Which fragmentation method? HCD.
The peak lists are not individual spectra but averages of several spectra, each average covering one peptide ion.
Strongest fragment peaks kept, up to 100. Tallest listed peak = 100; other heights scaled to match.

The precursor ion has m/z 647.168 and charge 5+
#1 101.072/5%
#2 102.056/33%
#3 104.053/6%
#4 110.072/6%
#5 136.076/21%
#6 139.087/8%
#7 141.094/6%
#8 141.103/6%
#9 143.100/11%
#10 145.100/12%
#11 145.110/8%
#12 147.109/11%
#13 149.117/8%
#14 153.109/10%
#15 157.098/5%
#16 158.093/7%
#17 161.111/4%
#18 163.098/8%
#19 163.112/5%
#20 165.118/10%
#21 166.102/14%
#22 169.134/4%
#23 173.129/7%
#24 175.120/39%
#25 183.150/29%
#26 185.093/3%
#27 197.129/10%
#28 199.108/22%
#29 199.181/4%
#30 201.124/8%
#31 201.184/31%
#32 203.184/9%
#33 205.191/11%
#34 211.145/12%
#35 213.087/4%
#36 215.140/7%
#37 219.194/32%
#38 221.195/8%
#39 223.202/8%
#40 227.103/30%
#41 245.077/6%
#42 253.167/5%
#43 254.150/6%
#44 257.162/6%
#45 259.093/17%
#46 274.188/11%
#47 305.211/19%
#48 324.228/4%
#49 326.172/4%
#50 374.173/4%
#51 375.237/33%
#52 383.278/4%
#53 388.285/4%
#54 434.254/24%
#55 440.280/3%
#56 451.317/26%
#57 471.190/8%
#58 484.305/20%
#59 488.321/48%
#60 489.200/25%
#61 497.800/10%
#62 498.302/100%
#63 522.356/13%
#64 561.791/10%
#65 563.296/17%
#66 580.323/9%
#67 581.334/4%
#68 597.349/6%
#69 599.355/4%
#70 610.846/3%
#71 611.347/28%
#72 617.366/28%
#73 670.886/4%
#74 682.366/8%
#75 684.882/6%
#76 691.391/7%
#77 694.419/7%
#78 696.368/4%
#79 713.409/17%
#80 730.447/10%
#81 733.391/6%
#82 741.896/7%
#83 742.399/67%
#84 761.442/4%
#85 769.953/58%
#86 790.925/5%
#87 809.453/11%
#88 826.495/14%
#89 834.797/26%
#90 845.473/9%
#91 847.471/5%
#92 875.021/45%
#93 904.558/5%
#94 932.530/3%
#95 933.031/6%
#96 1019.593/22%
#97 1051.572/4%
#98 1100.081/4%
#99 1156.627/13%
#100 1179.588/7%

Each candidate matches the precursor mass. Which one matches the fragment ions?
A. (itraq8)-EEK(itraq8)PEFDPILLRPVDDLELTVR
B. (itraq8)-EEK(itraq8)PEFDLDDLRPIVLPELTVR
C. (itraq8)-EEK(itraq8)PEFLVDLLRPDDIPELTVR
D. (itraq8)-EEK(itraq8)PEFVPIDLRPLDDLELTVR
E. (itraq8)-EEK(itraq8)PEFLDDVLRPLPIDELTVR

A

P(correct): 99%
What each peak is:
ion	m/z
y1	175.12
y2	274.19
y3	375.24
y4	488.32
y5	617.37
y6	730.45
y7	845.47
y10	1156.63
y12^2	713.41
y13^2	769.95
y14^2	826.50
y15^2	875.02
y16^2	932.53
b1	434.25
b2	563.30
b3^2	498.30
b5^2	611.35
b6^2	684.88
b7^2	742.40
b8^2	790.93
b9^2	847.47
b16^3	834.80
y1-17	158.09
y2-17	257.16
y5-18	599.36
y13-17^2	761.44
b7-18^2	733.39
internal PV-28	169.13
internal TV-28	173.13
internal PI-28	183.15
internal DP-28	185.09
internal PV	197.13
internal PE-28	199.11
internal TV	201.12
internal PI	211.15
internal DP	213.09
internal LT	215.14
internal PE	227.10
internal PIL	324.23
internal DPI	326.17
internal PEF	374.17
internal LLR	383.28
internal PEFD	489.20
imm(E)	102.06
cleaved tag	305.21
y16^2 iso1	933.03